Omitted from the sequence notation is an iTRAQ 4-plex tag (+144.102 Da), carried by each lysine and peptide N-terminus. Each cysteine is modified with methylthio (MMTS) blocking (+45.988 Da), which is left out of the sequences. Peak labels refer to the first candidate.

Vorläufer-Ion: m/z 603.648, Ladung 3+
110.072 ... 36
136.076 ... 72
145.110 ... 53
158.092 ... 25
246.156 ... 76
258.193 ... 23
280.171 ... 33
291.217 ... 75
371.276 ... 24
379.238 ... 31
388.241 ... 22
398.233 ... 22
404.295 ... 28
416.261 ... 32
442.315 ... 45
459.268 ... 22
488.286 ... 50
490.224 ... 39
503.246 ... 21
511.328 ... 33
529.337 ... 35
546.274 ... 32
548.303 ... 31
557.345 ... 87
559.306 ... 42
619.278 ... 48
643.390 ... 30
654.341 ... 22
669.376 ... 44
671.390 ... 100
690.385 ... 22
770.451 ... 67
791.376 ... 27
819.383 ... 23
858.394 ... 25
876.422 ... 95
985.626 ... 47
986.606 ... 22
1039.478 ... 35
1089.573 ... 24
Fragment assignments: Imm-Y (136.076), intact tag (145.110), y1-NH3 (158.092), y2 (246.156), b1 (258.193), b2 (371.276), b3 (442.315), y4 (490.224), b4 (557.345), y5 (619.278), a5 (643.390), b5 (671.390), b6 (770.451), y7 (819.383), y8-H2O (858.394), y8 (876.422), y9 (1039.478)
Likeliest peptide: ILADNVYGSLEEDAR [near certain]
Mods: only the fixed ones | Chemical formula: C75[13C]3H125N20[15N]O28 | Theoretical neutral mass: 1807.9074 Da | Bond coverage: 11 of 14 | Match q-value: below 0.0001 | Taxon: Acidithiobacillus ferrooxidans | Measured neutral mass: 1807.922 Da | Residues whose order the peaks leave open: S9-L10, E12-D13, A14-R15

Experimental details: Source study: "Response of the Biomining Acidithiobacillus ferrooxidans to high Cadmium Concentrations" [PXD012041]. Organism of origin: Acidithiobacillus ferrooxidans ATCC 53993. Sample conditions: strain: ATCC 53993; material: cells; itraq mix: control (114), adapted to 100 mM CdSO4 (115), 60 min shock in 75 mM CdSO4 (116). The peptides result from digestion with trypsin. Spectrometer: TripleTOF 5600.